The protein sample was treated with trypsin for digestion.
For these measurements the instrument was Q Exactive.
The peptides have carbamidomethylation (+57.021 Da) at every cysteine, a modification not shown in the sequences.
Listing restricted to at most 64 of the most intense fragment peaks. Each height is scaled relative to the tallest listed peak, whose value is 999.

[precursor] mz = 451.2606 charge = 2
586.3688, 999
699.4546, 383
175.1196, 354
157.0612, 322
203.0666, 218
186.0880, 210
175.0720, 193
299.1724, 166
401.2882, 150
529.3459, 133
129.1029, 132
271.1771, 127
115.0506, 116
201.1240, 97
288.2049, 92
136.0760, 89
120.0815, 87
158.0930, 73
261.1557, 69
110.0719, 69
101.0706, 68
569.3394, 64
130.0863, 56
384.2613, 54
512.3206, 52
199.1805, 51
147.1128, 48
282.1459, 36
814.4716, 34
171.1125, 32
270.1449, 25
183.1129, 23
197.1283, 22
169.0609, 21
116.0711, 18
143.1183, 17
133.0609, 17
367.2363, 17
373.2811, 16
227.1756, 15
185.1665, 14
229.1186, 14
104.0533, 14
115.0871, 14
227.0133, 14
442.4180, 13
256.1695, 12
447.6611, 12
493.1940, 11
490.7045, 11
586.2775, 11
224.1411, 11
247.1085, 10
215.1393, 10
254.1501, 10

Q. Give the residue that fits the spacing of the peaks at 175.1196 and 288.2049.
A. Gap of 113.0853 observed, consistent with residue mass 113.0841 for leucine or isoleucine (L/I).

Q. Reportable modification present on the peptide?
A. No modification to report.

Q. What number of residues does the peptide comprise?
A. The peptide is 8 residues long.

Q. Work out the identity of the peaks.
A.
- y1 +R, 175.1196
- y2 +L, 288.2049
- y3 +I, 401.2882
- y4 +Q, 529.3459
- y5 +G, 586.3688
- y6 +L, 699.4546
- b2 +SD, 203.0666
- y1-NH3, 158.0930
- y2-NH3, 271.1771
- y3-NH3, 384.2613
- y4-NH3, 512.3206
- y5-NH3, 569.3394
- a2, 175.0720
- int LG-CO, 143.1183
- int LG, 171.1125
- int GQ, 186.0880
- int IL-CO, 199.1805
- int DL-CO, 201.1240
- int IL, 227.1756
- int DL, 229.1186
- int LGQ, 299.1724
- imm. Q, 101.0706

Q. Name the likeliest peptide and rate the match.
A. SDLGQILR 0.99